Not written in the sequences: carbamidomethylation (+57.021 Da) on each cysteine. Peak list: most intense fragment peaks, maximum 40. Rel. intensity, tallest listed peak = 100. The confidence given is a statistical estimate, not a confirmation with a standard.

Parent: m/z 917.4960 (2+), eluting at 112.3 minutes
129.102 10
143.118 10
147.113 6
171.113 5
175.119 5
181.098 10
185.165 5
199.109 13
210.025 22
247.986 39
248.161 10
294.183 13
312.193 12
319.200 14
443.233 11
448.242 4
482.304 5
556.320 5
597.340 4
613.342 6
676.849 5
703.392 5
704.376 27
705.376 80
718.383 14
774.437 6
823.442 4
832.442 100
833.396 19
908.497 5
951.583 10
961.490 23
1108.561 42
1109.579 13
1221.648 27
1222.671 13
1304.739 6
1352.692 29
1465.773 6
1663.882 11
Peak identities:
129.10,y1-H2O
143.12,a2
147.11,y1
171.11,b2
181.10,internal PT-H2O
199.11,internal PT
248.16,y2
294.18,internal IPT-H2O
312.19,internal IPT
319.20,y3
443.23,internal PTLM
448.24,y4
482.30,b5
556.32,internal PTLML
613.34,b6
676.85,y12^2+
703.39,internal PTLMLF
718.38,y7
823.44,y15-H2O^2+
832.44,y15^2+
833.40,y8
908.50,prec-H2O^2+
961.49,y9
1108.56,y10
1221.65,y11
1352.69,y12
1465.77,y13
1663.88,y15
Proposed sequence: GIPTLMLFKDGNVEATK
ID confidence: 99%
Competing matches: none in contention
Modifications: none
Calculated monoisotopic mass: 1832.9706 Da
Precursor mass error: +3.7 ppm
Matched intensity: 65%
Bond coverage: 12 of 16
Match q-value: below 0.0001
Residues the ladder does not order: G1-I2, P3-T4, G11-V13

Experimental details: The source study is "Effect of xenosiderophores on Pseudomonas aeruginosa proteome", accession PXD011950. Source species: Pseudomonas aeruginosa PAO1. Experimental condition: strain: PAO1; material: cell lysate; medium: iron-starvation medium. The proteins had been digested by trypsin. Instrument | Q Exactive.